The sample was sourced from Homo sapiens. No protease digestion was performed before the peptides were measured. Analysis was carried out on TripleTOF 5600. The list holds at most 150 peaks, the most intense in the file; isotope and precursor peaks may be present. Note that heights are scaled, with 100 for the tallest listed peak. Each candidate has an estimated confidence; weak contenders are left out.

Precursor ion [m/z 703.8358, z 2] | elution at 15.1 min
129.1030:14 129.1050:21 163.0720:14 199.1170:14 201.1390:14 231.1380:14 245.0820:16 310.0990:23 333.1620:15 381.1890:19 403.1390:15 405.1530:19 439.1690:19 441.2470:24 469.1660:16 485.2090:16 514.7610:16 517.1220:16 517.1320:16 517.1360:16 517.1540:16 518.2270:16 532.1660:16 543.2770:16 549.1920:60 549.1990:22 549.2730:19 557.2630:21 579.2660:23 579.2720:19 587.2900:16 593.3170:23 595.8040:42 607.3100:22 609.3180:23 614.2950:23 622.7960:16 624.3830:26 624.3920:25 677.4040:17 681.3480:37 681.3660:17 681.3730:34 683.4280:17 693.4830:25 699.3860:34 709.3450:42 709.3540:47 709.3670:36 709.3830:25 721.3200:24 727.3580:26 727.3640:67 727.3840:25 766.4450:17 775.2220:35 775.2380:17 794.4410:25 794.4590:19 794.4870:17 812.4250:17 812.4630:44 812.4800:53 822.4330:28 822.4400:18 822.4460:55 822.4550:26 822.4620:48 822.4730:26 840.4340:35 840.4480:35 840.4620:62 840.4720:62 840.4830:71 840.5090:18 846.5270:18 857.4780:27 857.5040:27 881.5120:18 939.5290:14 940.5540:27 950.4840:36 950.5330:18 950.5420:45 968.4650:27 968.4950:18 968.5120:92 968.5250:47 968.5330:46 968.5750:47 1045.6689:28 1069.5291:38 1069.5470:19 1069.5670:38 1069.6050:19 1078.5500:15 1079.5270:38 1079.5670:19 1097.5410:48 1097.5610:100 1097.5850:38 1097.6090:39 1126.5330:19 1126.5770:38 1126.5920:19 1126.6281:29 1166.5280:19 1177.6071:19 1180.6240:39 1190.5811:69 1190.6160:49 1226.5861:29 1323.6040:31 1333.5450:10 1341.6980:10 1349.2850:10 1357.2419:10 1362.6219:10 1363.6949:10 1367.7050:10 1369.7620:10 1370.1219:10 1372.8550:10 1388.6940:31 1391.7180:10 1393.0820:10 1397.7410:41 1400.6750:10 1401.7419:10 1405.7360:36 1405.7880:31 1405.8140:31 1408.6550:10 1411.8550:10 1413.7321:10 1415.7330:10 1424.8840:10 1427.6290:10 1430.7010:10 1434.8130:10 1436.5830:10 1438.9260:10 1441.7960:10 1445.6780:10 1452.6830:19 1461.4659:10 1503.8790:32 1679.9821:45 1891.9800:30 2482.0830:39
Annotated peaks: 163.07: y2 +SG; 1190.58: y11; 595.80: y11^2; 557.26: b5; 614.30: b6 +G; 727.36: b7 +L; 840.46: b8 +I; 968.51: b9 +Q; 1097.56: b10 +E; 549.27: b10^2; 622.80: b11^2 +M(ox); 549.20: y5-H2O; 1126.58: y11-CH4SO; 587.29: y11-NH3^2; 709.37: b7-H2O; 822.45: b8-H2O; 1079.57: b10-H2O; 1226.59: b11-H2O; 812.46: a8; 1069.57: a10; 518.23: IQEM(ox) internal; 624.38: PSRGLI internal
Likeliest peptide: ESPSRGLIQEM(ox)SG [secure, 99%]
Precursor error: +4.5 ppm | Backbone bonds with an ion: 8 of 12 | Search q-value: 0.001 | Protein: Semaphorin-4D (SEMA4D, Q92854) | Location: 536-548 | Precursor neutral mass: 1405.657 Da